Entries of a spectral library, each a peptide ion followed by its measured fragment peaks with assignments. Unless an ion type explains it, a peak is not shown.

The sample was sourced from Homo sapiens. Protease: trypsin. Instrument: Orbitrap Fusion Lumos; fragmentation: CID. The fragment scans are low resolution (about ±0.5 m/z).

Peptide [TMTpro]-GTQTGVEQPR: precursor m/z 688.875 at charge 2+
mz[255.18] = 12.99 y(2)-NH3+
mz[272.20] = 12.99 y(2)+
mz[362.34] = 7.04 b(1)+
mz[382.23] = 7.48 y(3)-H2O+
mz[383.28] = 8.46 y(3)-NH3+
mz[400.28] = 47.31 y(3)+
mz[463.37] = 10.35 b(2)+
mz[529.24] = 7.24 y(4)+
mz[591.36] = 17.59 b(3)+
mz[628.31] = 6.35 y(5)+
mz[664.42] = 4.79 a(4)+
mz[679.93] = 74.75 prec-H2O++
mz[749.44] = 15.98 b(5)+
mz[786.46] = 18.21 y(7)+
mz[820.49] = 4.37 a(6)+
mz[848.52] = 29.68 b(6)+
mz[914.51] = 12.67 y(8)+
mz[915.58] = 4.54 y(8)+ iso1
mz[977.54] = 100.00 b(7)+
mz[978.52] = 13.99 b(7)+ iso1
mz[1015.48] = 20.11 y(9)+
mz[1016.55] = 4.08 y(9)+ iso1
mz[1077.57] = 5.85 a(8)+
mz[1105.63] = 65.55 b(8)+
mz[1106.53] = 13.02 b(8)+ iso1
mz[1202.68] = 5.99 b(9)+
Confidence in the match: 99%

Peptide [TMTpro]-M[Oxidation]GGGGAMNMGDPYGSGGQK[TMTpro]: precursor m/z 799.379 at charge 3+
mz[419.30] = 11.40 y(6)++
mz[451.42] = 40.92 y(1)+
mz[452.24] = 8.87 y(1)+ iso1
mz[549.42] = 100.00 y(8)++
mz[564.38] = 26.22 b(9)++
mz[579.33] = 5.21 y(2)+
mz[592.90] = 6.12 b(10)++
mz[606.90] = 5.27 y(9)++
mz[635.42] = 19.37 y(10)++
mz[636.49] = 18.15 y(3)+
mz[650.32] = 8.48 b(11)++
mz[693.48] = 33.84 y(4)+
mz[694.39] = 5.93 y(4)+ iso1
mz[698.86] = 6.05 b(12)++
mz[701.16] = 14.29 y(11)++
mz[751.45] = 10.45 b(6)+
mz[757.89] = 12.59 y(12)++
mz[780.55] = 43.55 y(5)+
mz[781.52] = 10.15 y(5)+ iso1
mz[837.52] = 34.25 y(6)+
mz[838.46] = 15.37 y(6)+ iso1
mz[843.51] = 8.22 b(15)-H2O++
mz[852.43] = 11.27 b(15)++
mz[882.52] = 19.03 b(7)+
mz[883.62] = 6.77 b(7)+ iso1
mz[996.56] = 17.52 b(8)+
mz[1097.72] = 27.66 y(8)+
mz[1098.65] = 10.06 y(8)+ iso1
mz[1127.61] = 23.89 b(9)+
mz[1128.59] = 8.79 b(9)+ iso1
mz[1184.60] = 10.21 b(10)+
mz[1269.81] = 7.65 y(10)+
mz[1299.64] = 94.09 b(11)+
mz[1300.61] = 40.31 b(11)+ iso1
mz[1559.69] = 11.22 b(13)+
mz[1560.69] = 5.92 b(13)+ iso1
Confidence in the match: 90%
Other contenders: [TMTpro]-MGGGGAM[Oxidation]NMGDPYGSGGQK[TMTpro] (10%)